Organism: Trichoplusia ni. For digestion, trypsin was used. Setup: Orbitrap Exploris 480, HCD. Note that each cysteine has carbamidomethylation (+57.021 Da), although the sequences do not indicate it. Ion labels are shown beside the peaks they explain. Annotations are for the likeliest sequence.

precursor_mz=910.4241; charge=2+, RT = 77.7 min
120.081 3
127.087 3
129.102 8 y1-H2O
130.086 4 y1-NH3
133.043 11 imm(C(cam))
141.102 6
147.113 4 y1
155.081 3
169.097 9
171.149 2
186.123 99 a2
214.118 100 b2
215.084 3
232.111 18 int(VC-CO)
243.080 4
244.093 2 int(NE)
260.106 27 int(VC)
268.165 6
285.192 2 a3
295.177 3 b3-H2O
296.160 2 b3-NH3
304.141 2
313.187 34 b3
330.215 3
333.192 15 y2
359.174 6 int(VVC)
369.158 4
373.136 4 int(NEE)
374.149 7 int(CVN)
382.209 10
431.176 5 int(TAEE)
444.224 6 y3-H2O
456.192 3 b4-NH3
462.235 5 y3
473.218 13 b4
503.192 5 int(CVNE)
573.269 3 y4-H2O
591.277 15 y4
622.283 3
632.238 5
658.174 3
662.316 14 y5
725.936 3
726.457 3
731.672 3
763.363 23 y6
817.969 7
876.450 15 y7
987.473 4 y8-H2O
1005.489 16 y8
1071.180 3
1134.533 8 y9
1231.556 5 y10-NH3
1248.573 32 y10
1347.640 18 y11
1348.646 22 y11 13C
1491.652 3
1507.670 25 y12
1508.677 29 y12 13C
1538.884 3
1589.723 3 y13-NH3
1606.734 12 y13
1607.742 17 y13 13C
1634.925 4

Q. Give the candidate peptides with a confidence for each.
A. NVVCVNEELTAEEWK
Estimated probability: 0.90
Lower-ranked matches: none in contention